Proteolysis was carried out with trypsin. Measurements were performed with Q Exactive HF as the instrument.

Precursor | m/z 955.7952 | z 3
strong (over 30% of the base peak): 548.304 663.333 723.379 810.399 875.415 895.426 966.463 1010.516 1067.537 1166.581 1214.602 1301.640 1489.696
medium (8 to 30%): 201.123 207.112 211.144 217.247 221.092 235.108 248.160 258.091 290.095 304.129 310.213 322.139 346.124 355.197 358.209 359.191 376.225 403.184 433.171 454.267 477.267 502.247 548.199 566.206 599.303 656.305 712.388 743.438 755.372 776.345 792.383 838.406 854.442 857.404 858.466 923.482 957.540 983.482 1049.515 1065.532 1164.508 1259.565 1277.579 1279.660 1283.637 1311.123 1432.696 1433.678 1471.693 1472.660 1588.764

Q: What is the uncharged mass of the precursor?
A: Subtract 1.00728 from the m/z and multiply the result by 3: 2864.364 Da.

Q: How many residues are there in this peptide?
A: It contains 27 residues.

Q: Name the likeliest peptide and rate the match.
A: GYTEDPIVSSDIVGMSFGSLFDATQTK (confidence 90%)

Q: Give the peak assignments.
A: 248.160 y2 +TK, 477.267 y4 +TQ, 548.304 y5 +A, 663.333 y6 +D, 810.399 y7 +F, 923.482 y8 +L, 1010.516 y9 +S, 1067.537 y10 +G, 1214.602 y11 +F, 1301.640 y12 +S, 1489.696 y14 +GM, 1588.764 y15 +V, 221.092 b2 +GY, 322.139 b3 +T, 566.206 b5 +ED, 776.345 b7 +PI, 875.415 b8 +V, 1164.508 b11 +SSD, 1277.579 b12 +I, 1433.678 b14 +VG, 358.209 y3-H2O, 359.191 y3-NH3, 792.383 y7-H2O, 1283.637 y12-H2O, 1471.693 y14-H2O, 1472.660 y14-NH3, 304.129 b3-H2O, 433.171 b4-H2O, 548.199 b5-H2O, 857.404 b8-H2O, 201.123 internal-SL, 207.112 internal-SF-CO, 211.144 internal-PI, 235.108 internal-SF, 290.095 internal-SSD, 310.213 internal-PIV, 346.124 internal-TED, 403.184 internal-SSDI, 599.303 internal-PIVSSD

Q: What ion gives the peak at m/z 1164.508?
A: The peak at m/z 1164.508 is the ion b11, which here means the first 11 residues (GYTEDPIVSSD), charge 1+.

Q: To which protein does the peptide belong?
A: Glyceraldehyde-3-phosphate dehydrogenase (gapC, Q8DVV3), residues 273 to 299.

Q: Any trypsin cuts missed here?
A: Zero.